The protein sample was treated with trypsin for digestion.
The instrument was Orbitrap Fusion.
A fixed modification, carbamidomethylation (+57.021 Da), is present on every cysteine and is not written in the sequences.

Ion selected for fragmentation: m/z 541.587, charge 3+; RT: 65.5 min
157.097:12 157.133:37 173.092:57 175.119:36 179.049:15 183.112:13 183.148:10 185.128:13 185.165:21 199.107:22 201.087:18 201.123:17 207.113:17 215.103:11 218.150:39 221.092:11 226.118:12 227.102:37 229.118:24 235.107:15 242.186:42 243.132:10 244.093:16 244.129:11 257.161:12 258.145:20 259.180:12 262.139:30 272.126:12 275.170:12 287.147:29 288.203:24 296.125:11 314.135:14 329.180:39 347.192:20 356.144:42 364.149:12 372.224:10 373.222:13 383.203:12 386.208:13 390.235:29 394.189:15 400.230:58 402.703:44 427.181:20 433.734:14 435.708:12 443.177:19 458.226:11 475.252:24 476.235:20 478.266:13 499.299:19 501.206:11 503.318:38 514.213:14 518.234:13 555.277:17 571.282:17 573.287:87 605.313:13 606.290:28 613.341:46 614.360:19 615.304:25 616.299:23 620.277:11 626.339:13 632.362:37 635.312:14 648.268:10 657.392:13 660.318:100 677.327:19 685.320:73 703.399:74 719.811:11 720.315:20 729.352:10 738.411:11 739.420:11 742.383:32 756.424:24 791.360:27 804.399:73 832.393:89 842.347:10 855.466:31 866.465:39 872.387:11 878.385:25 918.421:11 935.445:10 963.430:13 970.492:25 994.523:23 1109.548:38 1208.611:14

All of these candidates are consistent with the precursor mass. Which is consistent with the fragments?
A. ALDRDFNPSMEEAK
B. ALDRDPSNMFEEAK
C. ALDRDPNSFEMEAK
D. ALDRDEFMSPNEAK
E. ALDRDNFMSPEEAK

Option E. b and y ions with a match: 8 for A, 6 for B, 5 for C, 5 for D and 13 for E.

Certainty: confident
Fragment matches: 218.150 y2 +AK | 347.192 y3 +E | 476.235 y4 +E | 573.287 y5 +P | 287.147 y5 2+ | 660.318 y6 +S | 791.360 y7 +M | 719.811 y12 2+ | 185.128 b2 +AL | 571.282 b5 +DRD | 685.320 b6 +N | 832.393 b7 +F | 963.430 b8 +M | 201.123 y2-NH3 | 329.180 y3-H2O | 458.226 y4-H2O | 555.277 y5-H2O | 157.133 a2 | 804.399 a7 | 935.445 a8 | 296.125 int SPE-H2O | 314.135 int SPE | 356.144 int PEE | 427.181 int PEEA | 443.177 int SPEE | 501.206 int DRDN
Looks chimeric with: LKTAVDGAYAELKDK/3 at m/z 541.30, with 242.186 b2 | 262.139 y2 | 390.235 y3 | 503.318 y4 | 632.362 y5 | 703.399 y6 | 756.424 b8 | 866.465 y7 | 994.523 y9 | 1109.548 y10 | 1208.611 y11